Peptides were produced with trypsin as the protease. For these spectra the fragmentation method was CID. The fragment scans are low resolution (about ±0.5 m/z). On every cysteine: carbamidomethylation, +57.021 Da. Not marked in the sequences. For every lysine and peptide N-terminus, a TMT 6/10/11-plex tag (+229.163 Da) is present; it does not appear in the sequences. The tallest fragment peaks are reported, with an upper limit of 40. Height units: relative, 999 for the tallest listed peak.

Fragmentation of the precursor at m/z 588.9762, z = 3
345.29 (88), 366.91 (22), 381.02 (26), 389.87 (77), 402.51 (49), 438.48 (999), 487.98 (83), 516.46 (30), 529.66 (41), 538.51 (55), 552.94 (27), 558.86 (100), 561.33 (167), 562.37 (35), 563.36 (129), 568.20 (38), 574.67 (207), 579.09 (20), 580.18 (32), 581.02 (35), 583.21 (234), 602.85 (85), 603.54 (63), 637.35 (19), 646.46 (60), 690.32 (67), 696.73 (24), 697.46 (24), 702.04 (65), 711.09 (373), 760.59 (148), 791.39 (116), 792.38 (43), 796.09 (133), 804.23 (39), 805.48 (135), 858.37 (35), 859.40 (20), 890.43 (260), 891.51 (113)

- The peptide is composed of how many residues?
  Its length is 13 residues.

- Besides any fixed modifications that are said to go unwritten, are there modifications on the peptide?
  The answer is no.

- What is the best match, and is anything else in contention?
  RLCTDVTESEVAR
Assignment confidence: almost certain
Not ruled out: n/a

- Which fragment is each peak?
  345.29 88 y3
366.91 22 ?
381.02 26 ?
389.87 77 ?
402.51 49 ?
438.48 999 b5²⁺
487.98 83 b6²⁺
516.46 30 ?
529.66 41 ?
538.51 55 b7²⁺
552.94 27 ?
558.86 100 ?
561.33 167 y5
562.37 35 y5 isotope
563.36 129 ?
568.20 38 ?
574.67 207 ?
579.09 20 ?
580.18 32 ?
581.02 35 ?
583.21 234 p-H2O³⁺
602.85 85 b8²⁺
603.54 63 ?
637.35 19 ?
646.46 60 b9²⁺
690.32 67 ?
696.73 24 ?
697.46 24 ?
702.04 65 ?
711.09 373 b10²⁺
760.59 148 b11²⁺ or b4
791.39 116 y7
792.38 43 y7 isotope
796.09 133 b12²⁺
804.23 39 ?
805.48 135 ?
858.37 35 ?
859.40 20 ?
890.43 260 y8
891.51 113 y8 isotope

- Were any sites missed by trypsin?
  Cleavage did not occur after R1; the total is 1.